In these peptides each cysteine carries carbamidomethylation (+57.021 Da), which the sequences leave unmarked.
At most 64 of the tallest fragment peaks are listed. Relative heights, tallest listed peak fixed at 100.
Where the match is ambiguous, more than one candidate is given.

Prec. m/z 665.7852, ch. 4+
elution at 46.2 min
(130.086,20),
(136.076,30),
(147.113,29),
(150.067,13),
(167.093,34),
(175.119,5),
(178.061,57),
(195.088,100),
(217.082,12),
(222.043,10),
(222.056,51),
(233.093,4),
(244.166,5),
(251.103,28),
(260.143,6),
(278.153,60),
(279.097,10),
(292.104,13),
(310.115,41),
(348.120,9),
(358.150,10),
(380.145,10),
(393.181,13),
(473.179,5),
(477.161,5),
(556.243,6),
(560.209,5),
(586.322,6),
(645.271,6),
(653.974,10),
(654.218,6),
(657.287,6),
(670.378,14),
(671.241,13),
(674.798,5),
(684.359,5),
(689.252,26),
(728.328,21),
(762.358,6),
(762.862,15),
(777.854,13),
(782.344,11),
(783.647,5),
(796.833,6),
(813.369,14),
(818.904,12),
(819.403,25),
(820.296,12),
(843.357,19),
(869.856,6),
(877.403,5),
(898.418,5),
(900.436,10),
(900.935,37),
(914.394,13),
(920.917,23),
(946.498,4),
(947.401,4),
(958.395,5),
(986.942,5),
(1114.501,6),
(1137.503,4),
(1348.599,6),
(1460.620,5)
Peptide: GHDYSEMSQAYRPSHADATYDMK
How sure: near certain
Mods: none; Elemental formula: C112H162N32O40S2; Intensity explained: 62%; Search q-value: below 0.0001
Ions assigned: {"b2": 195.088, "y2": 278.153, "b3": 310.115, "a2": 167.093, "Y immonium": 136.076, "y1": 147.113, "int(YS)": 251.103, "b6": 689.252, "y16(2+)": 920.917, "y6": 728.328, "y1-NH3": 130.086, "y7": 843.357, "y14(2+)": 813.369, "b3-H2O": 292.104, "b6-H2O": 671.241, "y8": 914.394, "y3": 393.181, "y13(2+)": 777.854, "b7": 820.296, "int(SE)": 217.082, "int(YSE)": 380.145, "int(DY)": 279.097, "int(SEM)": 348.120, "b14-NH3(2+)": 796.833, "y5": 657.287, "y2-H2O": 260.143, "y4": 556.243, "b4": 473.179, "b5": 560.209, "y15(2+)": 877.403, "b17-NH3(2+)": 958.395, "int(YS-H2O)": 233.093}

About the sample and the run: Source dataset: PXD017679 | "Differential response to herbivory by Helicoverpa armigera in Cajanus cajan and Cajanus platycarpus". Sample origin: Cajanus cajan. The digestion used trypsin. The spectra were recorded on Q Exactive HF.